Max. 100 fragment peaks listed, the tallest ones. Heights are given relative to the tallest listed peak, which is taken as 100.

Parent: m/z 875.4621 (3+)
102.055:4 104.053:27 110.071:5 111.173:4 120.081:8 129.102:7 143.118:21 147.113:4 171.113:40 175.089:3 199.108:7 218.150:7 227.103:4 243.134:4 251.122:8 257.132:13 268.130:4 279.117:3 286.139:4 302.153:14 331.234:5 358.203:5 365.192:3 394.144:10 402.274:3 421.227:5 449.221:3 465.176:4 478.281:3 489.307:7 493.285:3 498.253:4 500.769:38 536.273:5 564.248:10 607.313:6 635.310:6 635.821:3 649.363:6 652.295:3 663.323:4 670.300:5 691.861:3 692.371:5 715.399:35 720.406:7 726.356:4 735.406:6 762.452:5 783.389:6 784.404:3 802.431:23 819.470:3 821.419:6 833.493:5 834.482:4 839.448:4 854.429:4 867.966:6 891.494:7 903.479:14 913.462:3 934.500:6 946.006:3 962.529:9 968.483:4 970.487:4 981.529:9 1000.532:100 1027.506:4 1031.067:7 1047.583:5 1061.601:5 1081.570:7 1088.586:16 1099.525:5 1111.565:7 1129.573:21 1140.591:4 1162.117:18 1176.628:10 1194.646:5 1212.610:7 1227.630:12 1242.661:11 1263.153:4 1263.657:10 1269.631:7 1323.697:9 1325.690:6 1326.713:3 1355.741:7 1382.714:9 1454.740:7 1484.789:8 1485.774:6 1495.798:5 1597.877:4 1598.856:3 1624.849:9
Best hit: VAMFDVAGVHIELLEPTSPESAIAK, 99%
Molecular formula: C118H190N28O37S
Theoretical neutral mass: 2623.3567 Da
Intensity explained: 72%
Protein: Methylmalonyl-CoA epimerase (Amuc_0200, B2UM95)
Position in protein: 43-67
Neutral mass: 2623.364 Da
Marked peaks:
102.055  imm(E)
104.053  imm(M)
110.071  imm(H)
120.081  imm(F)
129.102  y1-H2O
143.118  a2
147.113  y1
171.113  b2
199.108  internal-PT
218.150  y2
227.103  internal-EP
243.134  internal-IE
251.122  internal-MF-CO
279.117  internal-MF
286.139  internal-DVA
302.153  b3
331.234  y3
358.203  y7²⁺
365.192  internal-AGVH
394.144  internal-MFD
402.274  y4
421.227  a4
449.221  b4
489.307  y5
498.253  internal-PESAI
500.769  y10²⁺
564.248  b5
663.323  b6
691.861  b13²⁺
715.399  y7
802.431  y8
867.966  y16²⁺
903.479  y9
946.006  y18²⁺
981.529  y19²⁺
1000.532  y10
1027.506  b10
1031.067  y20²⁺
1088.586  y21²⁺
1111.565  y11-H2O
1129.573  y11
1140.591  b11
1162.117  y22²⁺
1227.630  y23²⁺
1242.661  y12
1263.153  y24²⁺
1263.657  y24²⁺ iso1
1269.631  b12
1355.741  y13
1382.714  b13
1484.789  y14
1495.798  b14
1597.877  y15
1624.849  b15

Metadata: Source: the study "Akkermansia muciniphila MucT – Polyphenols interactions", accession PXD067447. The sample analysed here came from Akkermansia muciniphila ATCC BAA-835. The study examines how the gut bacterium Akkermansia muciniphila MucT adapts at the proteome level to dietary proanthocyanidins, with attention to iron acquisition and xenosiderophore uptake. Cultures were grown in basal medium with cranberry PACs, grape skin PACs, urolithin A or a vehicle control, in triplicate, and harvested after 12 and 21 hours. Sample details: strain: MucT (ATCC BAA-835); material: cells; medium: basal medium; treatment: vehicle control; time: 12 h. Digestion enzyme: trypsin. Acquisition details: instrument Orbitrap Exploris 480, fragmentation HCD.